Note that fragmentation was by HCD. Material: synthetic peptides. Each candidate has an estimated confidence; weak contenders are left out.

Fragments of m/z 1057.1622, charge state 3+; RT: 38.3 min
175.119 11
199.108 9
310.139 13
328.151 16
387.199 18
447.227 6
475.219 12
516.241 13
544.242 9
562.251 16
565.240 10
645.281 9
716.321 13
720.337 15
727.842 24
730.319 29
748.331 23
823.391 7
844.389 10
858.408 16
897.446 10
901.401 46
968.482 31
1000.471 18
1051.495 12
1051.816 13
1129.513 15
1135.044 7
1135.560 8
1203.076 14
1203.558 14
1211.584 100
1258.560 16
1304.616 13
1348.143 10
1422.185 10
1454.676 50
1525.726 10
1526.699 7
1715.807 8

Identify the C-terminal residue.
Arginine [R].

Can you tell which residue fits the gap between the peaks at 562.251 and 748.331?
For a gap of 186.080, the match is tryptophan (W), with residue mass 186.079.

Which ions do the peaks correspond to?
mz,ion
175.119,y1
387.199,y3
516.241,y4
645.281,y5
716.321,y6
901.401,y8
1000.471,y9
1129.513,y10
1258.560,y11
1454.676,y13
727.842,y13++
1525.726,y14
1211.584,y22++
1304.616,y23++
1348.143,y24++
199.108,b2
328.151,b3
475.219,b4
562.251,b5
748.331,b6
1715.807,b15
858.408,b15++
1135.044,b20++
1203.076,y22-NH3++
310.139,b3-H2O
544.242,b5-H2O
730.319,b6-H2O
447.227,a4
720.337,a6
1051.495,precursor-NH3+++

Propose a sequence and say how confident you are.
PTEFSWPGTQKQQEAPVEEVGQAEEPDR [0.99]

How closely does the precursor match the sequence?
The calculated value is m/z 1057.1618, and the resulting error is +0.4 ppm.

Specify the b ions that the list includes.
b2, b3, b4, b5, b6, b15 and b20.